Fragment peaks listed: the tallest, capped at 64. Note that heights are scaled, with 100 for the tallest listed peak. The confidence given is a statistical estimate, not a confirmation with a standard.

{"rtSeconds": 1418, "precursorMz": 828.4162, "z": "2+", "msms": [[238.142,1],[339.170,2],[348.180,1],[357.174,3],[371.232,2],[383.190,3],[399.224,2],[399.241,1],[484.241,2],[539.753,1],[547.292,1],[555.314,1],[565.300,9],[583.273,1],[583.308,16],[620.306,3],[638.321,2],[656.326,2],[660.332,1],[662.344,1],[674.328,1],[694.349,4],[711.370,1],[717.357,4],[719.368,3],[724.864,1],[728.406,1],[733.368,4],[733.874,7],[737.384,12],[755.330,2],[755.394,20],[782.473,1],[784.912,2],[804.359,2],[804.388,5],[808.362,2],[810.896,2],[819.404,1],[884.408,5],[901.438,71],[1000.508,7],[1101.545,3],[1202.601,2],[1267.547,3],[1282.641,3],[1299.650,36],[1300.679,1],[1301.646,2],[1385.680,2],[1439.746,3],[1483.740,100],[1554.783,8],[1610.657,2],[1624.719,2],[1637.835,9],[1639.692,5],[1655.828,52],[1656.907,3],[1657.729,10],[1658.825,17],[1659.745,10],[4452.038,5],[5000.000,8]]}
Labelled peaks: b4-H2O+ 339.170; b4+ 357.174; internal PSPT 383.190; internal PTTV 399.224; internal PSPTT 484.241; internal PSPTTV 583.308; b7-H2O+ 638.321; b7+ 656.326; y6+ 660.332; y7+ 717.357; y15-H2O++ 733.368; y15-H2O++ 13C 733.874; b8-H2O+ 737.384; b8+ 755.394; y8+ 804.388; p-H2O++ 819.404; y9-NH3+ 884.408; y9+ 901.438; y10+ 1000.508; y11+ 1101.545; y12+ 1202.601; y13+ 1299.650; y15+ 1483.740; y16+ 1554.783; p+ 1655.828
Possible identities: {"TAPSPTTVPSGPTNNSK": 0.99}
Molecular formula: C69H114N20O27
Neutral mass: 1654.818 Da
Stretches of unproven order: P3-S4, P12-K17

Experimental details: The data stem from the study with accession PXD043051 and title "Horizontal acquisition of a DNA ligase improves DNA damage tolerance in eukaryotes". The sample under study is from Adineta vaga. The sample: material: whole animal soluble protein extract. Protease for the digest: trypsin. What were the spectra measured on? timsTOF Pro.